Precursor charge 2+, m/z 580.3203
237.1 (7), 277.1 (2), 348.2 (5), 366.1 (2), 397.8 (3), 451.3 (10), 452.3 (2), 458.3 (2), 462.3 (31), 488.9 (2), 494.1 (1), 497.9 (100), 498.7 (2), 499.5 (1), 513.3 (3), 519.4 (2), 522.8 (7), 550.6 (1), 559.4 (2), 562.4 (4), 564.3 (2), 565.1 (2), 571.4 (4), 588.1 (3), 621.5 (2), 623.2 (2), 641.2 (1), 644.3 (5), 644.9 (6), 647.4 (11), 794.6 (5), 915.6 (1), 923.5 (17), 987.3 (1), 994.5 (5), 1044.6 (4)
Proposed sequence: (tmtpro)-TLQFEAF (confidence 0.99)
Modified residues: a TMTpro tag on the N-terminus | Precursor error: +1.3 ppm | Matched intensity: 22% | Bonds covered: 5 of 6 | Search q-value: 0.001 | Organism: Mus musculus | Order not fixed by the main ion series: T1-L2
Fragment matches:
- 923.5: b5
- 647.4: b3
- 237.1: y2
- 994.5: b6
- 348.2: y3-H2O
- 794.6: b4
- 571.4: parent-H2O++
- 513.3: y4
- 519.4: b2

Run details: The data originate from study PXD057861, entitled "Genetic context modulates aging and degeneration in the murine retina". The sample comes from Mus musculus. Sample conditions: material: retina; mixed conditions: nine mouse strains at 4, 12 and 18 months, both sexes, plus pooled carrier channel. The protease used was trypsin. Acquisition details: instrument Orbitrap Eclipse, fragmentation CID. Fragments were measured at unit resolution, so match them within 0.5 m/z.